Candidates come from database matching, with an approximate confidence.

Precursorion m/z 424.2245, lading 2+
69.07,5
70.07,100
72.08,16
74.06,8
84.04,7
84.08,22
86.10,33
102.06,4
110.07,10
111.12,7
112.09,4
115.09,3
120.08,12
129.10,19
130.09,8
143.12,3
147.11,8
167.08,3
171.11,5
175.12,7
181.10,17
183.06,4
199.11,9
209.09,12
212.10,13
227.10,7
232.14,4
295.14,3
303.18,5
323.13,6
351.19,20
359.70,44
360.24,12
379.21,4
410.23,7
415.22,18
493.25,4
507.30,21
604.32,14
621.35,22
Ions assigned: 147.11 [y(1) +K], 360.24 [y(3) +GR], 507.30 [y(4) +F], 621.35 [y(5) +N], 359.70 [y(6)²⁺ +P], 227.10 [b(2) +[+27.9949]-TP], 129.10 [y(1)-H2O], 130.09 [y(1)-NH3], 604.32 [y(5)-NH3], 351.19 [y(6)-NH3²⁺], 209.09 [b(2)-H2O], 323.13 [b(3)-H2O], 102.06 [a(1)], 199.11 [a(2)], 415.22 [precursor-H2O²⁺], 212.10 [internal PN], 70.07 [imm. P], 74.06 [imm. T], 84.08 [imm. K-NH3], 112.09 [imm. R-NH3], 120.08 [imm. F]
Sequence: [+27.9949]-TPNFGRK
Estimated confidence: fairly high, 90%
Modified residues: formylation on the N-terminus; Chemical formula: C37H58N12O11; Monoisotopic mass: 846.4348 Da; Mass error: -0.4 ppm; Matched intensity: 72%; Bond coverage: 5 of 6; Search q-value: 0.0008; Source protein: DNA-directed RNA polymerase subunit alpha (rpoA, B8H4F8); Taxon: Caulobacter vibrioides; Precursor neutral mass: 846.434 Da; Order taken from the database: G5-R6

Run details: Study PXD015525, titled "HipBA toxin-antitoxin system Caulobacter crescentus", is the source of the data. The sample derives from Caulobacter vibrioides NA1000. Cells lysed by pressure disruption, TCA/acetone protein precipitation, Lys-C/trypsin digestion, SCX fractionation, Fe-IMAC phosphopeptide enrichment; nano-LC C18 reversed phase, Q Exactive data-dependent MS/MS, positive mode. The sample: strain: NA1000; material: cells; genotype: wild type; time: exponential phase; medium: PYE; extract: SCX fraction, IMAC phosphopeptide enrichment. The digesting enzyme was trypsin. Peptides were fragmented with HCD and the spectra were recorded on Q Exactive.